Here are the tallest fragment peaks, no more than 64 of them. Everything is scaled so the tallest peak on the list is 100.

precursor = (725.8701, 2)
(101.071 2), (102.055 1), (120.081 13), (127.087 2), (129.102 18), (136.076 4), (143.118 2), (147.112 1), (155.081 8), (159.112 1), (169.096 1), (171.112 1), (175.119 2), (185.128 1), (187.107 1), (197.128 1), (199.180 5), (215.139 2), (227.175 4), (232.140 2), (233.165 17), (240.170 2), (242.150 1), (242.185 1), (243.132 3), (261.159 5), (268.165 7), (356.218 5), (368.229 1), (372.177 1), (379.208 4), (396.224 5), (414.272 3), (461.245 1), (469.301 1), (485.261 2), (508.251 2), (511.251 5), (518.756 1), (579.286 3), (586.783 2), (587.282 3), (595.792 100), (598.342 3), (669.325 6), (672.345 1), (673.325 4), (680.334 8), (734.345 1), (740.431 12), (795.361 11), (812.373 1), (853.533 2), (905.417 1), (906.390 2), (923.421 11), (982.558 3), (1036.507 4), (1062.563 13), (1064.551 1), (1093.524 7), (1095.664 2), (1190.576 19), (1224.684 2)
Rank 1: LFPGLQDTAEFGR (99%)
Modified residues: none | Elemental formula: C66H99N17O20 | Calculated mass: 1449.7252 Da | Intensity explained: 71% | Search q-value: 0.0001 | Observed mass: 1449.726 Da | Order not shown by the fragments: none
Labelled peaks: 595.792 [y11++], 1190.576 [y11], 233.165 [a2], 120.081 [immonium F], 923.421 [y8], 795.361 [y7], 155.081 [int. PG], 680.334 [y6], 1093.524 [y10], 268.165 [int. PGL], 669.325 [y12++], 261.159 [b2], 396.224 [int. PGLQ], 511.251 [int. PGLQD], 1036.507 [y9], 379.208 [y3], 587.282 [y11-NH3++], 579.286 [y5], 586.783 [y11-H2O++], 175.119 [y1], 232.140 [y2], 143.118 [int. GL-CO], 508.251 [y4], 101.071 [immonium Q], 906.390 [y8-NH3], 127.087 [int. PG-CO], 171.112 [int. GL], 242.150 [int. LQ], 102.055 [immonium E], 518.756 [y9++], 905.417 [y8-H2O]
Likely interfering peptide: ILEIEIPQTPAVK, charge 2, m/z 725.93; its peaks: 147.112 [y1], 227.175 [b2], 356.218 [b3], 414.272 [y4], 469.301 [b4], 598.342 [b5], 740.431 [y7], 982.558 [y9], 1224.684 [y11]

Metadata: Conditions of this sample: organism: Synechococcus; treatment: uninfected. Protein cleavage by trypsin. The measurements used Q Exactive as the mass spectrometer and HCD for fragmentation.